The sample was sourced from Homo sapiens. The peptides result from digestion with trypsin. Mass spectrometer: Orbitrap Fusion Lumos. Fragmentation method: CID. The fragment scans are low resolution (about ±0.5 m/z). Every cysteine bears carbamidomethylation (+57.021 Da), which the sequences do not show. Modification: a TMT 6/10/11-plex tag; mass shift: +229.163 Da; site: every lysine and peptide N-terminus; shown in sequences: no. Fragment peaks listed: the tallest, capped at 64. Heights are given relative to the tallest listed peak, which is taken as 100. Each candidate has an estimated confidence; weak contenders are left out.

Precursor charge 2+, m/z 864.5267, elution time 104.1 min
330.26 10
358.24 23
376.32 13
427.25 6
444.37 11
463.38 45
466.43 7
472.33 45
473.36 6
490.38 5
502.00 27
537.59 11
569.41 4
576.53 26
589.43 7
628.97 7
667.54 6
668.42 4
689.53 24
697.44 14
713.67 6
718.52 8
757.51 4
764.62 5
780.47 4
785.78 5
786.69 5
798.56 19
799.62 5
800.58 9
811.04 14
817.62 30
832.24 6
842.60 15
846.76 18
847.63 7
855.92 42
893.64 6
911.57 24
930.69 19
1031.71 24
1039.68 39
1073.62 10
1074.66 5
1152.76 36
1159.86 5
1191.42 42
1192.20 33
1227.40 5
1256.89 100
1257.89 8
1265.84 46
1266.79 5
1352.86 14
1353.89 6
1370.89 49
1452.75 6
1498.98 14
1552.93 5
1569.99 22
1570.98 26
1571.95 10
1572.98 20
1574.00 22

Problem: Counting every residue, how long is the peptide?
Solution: 11 residues in total.

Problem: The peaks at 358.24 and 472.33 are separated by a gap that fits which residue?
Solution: Gap 114.09: asparagine (N), residue mass 114.04.

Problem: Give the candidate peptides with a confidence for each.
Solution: QNPQTLQLISK
P(correct): 0.99

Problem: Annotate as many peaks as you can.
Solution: 330.26 a1+; 358.24 b1+; 376.32 y1+; 444.37 a2+; 463.38 y2+; 472.33 b2+; 473.36 b2+ isotope; 569.41 b3+; 576.53 y3+; 628.97 y9++; 689.53 y4+; 697.44 b4+; 780.47 b5-H2O+; 798.56 b5+; 800.58 y5-NH3+; 817.62 y5+; 855.92 precursor-H2O++; 893.64 b6-H2O+; 911.57 b6+; 930.69 y6+; 1031.71 y7+; 1039.68 b7+; 1152.76 b8+; 1159.86 y8+; 1256.89 y9+; 1257.89 y9+ isotope; 1265.84 b9+; 1266.79 b9+ isotope; 1352.86 b10+; 1370.89 y10+

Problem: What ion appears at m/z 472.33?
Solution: The peak at m/z 472.33 is assigned to b2+, which represents the first 2 residues (QN), charge 1+.

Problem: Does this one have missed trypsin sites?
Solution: None were missed.

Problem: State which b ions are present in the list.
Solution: b1, b2, b3, b4, b5, b6, b7, b8, b9 and b10.

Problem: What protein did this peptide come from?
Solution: Mediator of RNA polymerase II transcription subunit 17 (MED17, Q9NVC6), residues 139 to 149.